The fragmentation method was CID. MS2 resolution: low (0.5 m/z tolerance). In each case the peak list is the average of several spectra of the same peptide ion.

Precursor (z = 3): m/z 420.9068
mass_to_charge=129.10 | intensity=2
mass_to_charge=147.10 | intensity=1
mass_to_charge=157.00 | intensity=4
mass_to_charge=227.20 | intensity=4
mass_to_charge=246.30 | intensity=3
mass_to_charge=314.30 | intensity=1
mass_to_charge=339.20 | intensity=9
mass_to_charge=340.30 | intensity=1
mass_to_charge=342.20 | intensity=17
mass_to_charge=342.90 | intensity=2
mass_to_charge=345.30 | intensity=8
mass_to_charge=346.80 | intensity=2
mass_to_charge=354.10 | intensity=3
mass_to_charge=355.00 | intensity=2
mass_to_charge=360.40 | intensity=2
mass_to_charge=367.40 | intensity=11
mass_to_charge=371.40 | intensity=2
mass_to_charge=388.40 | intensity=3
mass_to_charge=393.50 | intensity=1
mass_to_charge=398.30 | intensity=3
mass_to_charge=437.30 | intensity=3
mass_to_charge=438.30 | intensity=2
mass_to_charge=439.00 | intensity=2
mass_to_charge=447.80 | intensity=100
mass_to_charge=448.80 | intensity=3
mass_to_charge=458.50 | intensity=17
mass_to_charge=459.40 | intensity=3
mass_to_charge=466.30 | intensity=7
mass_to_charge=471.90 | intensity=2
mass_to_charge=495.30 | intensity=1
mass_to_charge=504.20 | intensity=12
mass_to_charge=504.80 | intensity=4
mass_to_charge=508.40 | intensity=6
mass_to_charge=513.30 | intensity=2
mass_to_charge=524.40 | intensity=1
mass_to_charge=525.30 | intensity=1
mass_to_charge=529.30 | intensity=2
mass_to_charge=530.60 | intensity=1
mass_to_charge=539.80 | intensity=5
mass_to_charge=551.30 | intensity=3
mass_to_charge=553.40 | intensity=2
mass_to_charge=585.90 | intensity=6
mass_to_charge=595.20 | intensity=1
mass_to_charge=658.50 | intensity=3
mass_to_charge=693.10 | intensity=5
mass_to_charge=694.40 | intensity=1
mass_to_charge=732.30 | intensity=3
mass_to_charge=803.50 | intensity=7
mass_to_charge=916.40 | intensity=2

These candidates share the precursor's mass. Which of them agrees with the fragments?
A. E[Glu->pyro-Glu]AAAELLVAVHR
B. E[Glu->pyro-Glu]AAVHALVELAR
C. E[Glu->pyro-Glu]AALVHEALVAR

Option C. Compare the matched b and y ions: 4 for A, 4 for B and 15 for C.

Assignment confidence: 99%
What each peak is:
y2	246.30
y3	345.30
y4	458.50
y5	529.30
y6	658.50
y7^2	398.30
y8^2	447.80
y9^2	504.20
b5	466.30
b7	732.30
b8	803.50
b9	916.40
b10^2	508.40
a4	339.20
y4+i	459.40